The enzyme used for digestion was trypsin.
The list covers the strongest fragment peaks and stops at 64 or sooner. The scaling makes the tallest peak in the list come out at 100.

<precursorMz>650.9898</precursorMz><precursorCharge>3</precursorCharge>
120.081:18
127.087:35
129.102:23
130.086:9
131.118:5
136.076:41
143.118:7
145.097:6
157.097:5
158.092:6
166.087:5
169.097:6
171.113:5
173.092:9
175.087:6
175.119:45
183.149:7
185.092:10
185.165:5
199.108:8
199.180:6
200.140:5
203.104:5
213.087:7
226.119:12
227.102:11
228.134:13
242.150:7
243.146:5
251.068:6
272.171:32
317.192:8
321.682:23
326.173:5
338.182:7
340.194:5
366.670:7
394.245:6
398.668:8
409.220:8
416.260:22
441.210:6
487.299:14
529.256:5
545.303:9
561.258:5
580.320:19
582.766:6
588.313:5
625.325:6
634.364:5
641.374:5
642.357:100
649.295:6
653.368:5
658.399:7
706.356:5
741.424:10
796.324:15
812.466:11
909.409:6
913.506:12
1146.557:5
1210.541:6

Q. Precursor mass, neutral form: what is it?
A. 1949.948 Da, which is the difference m/z − 1.00728 multiplied by 3.

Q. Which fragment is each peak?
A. 175.119 y(1) +R, 416.260 y(3) +IQ, 545.303 y(4) +E, 642.357 y(5) +P, 321.682 y(5)^2, 741.424 y(6) +V, 812.466 y(7) +A, 913.506 y(8) +T, 649.295 b(5), 796.324 b(6) +M(+15.99), 398.668 b(6)^2, 909.409 b(7) +L, 1210.541 b(10) +ETA, 158.092 y(1)-NH3, 625.325 y(5)-NH3, 561.258 b(9)-H2O^2, 143.118 AV-CO internal, 145.097 TA-CO internal, 171.113 AV internal, 173.092 TA internal, 199.108 PE-CO internal, 227.102 PE internal, 242.150 IQ internal, 326.173 VPE internal, 136.076 Y immonium

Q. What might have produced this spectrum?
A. AYREEM(+15.99)LETAVPEIQR
Match probability: 99%
Not ruled out: none in contention

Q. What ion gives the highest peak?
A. For m/z 642.357, the assignment is y(5): the last 5 residues (PEIQR), charge 1+.